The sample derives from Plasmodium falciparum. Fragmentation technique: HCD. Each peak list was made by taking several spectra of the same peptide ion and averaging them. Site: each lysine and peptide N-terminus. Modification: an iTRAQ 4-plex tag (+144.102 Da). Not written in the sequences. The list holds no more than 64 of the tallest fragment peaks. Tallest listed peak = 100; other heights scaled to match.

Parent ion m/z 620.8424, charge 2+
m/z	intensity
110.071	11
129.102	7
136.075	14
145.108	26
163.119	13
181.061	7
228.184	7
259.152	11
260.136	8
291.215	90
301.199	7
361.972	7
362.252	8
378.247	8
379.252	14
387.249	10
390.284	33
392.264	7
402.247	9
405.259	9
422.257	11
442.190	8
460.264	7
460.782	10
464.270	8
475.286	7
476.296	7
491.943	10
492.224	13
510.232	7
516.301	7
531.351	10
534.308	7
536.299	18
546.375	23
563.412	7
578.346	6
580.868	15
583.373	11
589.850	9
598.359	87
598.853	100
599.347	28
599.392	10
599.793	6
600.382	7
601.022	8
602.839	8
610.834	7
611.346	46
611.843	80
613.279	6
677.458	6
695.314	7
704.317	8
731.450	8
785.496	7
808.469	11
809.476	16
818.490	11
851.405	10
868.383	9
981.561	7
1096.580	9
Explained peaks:
* 291.215 = y1
* 390.284 = y2
* 546.375 = y4
* 731.450 = y6
* 818.490 = y7
* 981.561 = y8
* 260.136 = b1
* 510.232 = b3
* 695.314 = b5
* 851.405 = b7
* 492.224 = b3-18
* 611.843 = precursor-18(2+)
* 136.075 = imm. Y
* 145.108 = intact tag
Peptide call: DYSGQGVVK
Match probability: 99%
Chemical formula: C49[13C]6H89N13[15N]2O17
Monoisotopic mass: 1239.6703 Da
Share of listed intensity explained: 33%
Order not shown by the fragments: G4-Q5, G6-V7